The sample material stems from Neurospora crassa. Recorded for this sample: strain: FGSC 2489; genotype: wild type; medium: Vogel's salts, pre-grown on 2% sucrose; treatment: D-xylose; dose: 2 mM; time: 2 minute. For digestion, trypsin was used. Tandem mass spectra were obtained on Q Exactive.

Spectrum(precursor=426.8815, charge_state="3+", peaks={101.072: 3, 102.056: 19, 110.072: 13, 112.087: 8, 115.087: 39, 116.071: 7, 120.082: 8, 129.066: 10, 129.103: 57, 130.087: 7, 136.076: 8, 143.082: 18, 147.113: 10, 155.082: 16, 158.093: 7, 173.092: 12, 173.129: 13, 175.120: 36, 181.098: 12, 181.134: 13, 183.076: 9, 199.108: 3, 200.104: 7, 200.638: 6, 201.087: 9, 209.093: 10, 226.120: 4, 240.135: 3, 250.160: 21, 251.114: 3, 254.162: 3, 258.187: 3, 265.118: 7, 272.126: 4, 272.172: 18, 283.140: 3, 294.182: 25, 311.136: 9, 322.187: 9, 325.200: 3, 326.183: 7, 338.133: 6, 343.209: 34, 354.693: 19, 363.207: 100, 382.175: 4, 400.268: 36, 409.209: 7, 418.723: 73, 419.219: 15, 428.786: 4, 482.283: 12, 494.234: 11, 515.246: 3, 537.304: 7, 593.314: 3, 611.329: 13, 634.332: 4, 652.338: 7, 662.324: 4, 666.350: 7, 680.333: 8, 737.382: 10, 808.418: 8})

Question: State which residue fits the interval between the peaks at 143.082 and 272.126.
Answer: The two peaks differ by 129.044; this matches glutamate (E), residue mass 129.043.

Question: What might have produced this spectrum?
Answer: {"AAEAGAAAEKDFK": "99%"}

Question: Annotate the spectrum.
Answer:
- 102.06: imm E
- 115.09: a2+
- 120.08: imm F
- 129.10: y1-H2O+
- 130.09: y1-NH3+
- 143.08: b2+
- 147.11: y1+
- 272.13: b3+
- 294.18: y2+
- 382.18: b5-H2O+
- 409.21: y3+
- 537.30: y4+
- 666.35: y5+
- 737.38: y6+
- 808.42: y7+

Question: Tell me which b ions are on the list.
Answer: b2 and b3.